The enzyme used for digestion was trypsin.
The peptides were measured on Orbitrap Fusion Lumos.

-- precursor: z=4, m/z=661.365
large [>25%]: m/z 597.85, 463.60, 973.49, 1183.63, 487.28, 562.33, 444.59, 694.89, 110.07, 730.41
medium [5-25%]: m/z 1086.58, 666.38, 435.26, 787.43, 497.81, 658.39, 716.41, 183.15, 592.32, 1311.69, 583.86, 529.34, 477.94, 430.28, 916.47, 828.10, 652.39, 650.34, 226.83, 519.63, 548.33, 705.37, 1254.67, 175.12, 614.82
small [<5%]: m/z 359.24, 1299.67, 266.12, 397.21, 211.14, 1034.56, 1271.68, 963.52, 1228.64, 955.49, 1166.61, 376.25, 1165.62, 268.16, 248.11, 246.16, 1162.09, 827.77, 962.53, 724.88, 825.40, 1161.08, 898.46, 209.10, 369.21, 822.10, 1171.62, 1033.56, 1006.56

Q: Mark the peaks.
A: 175.12 -> y1 +R | 246.16 -> y2 +A | 359.24 -> y3 +L | 430.28 -> y4 +A | 529.34 -> y5 +V | 658.39 -> y6 +E | 787.43 -> y7 +E | 916.47 -> y8 +E | 973.49 -> y9 +G | 1086.58 -> y10 +L | 1183.63 -> y11 +P | 592.32 -> y11++ | 1254.67 -> y12 +A | 1311.69 -> y13 +G | 724.88 -> y14++ +H | 376.25 -> b1 +[+304.2071]-A | 497.81 -> b4++ +GK[+304.2071]E | 562.33 -> b5++ +E | 597.85 -> b6++ +A | 666.38 -> b7++ +H | 444.59 -> b7+++ | 694.89 -> b8++ +G | 463.60 -> b8+++ | 730.41 -> b9++ +A | 487.28 -> b9+++ | 519.63 -> b10+++ +P | 705.37 -> b15+++ | 898.46 -> y8-H2O | 955.49 -> y9-H2O | 1165.62 -> y11-H2O | 1166.61 -> y11-NH3 | 183.15 -> int(PL-CO) | 209.10 -> int(AH) | 211.14 -> int(PL) | 266.12 -> int(AHG) | 268.16 -> int(PLG) | 397.21 -> int(PLGE) | 110.07 -> immonium H

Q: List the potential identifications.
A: [+304.2071]-AGK[+304.2071]EEAHGAPLGEEEVALAR (prob. 0.99)

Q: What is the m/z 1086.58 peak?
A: It is y10 at m/z 1086.58: the last 10 residues (LGEEEVALAR), charge 1+.

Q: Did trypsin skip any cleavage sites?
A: Yes, 1: after K3.

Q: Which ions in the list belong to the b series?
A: b1, b4, b5, b6, b7, b8, b9, b10 and b15.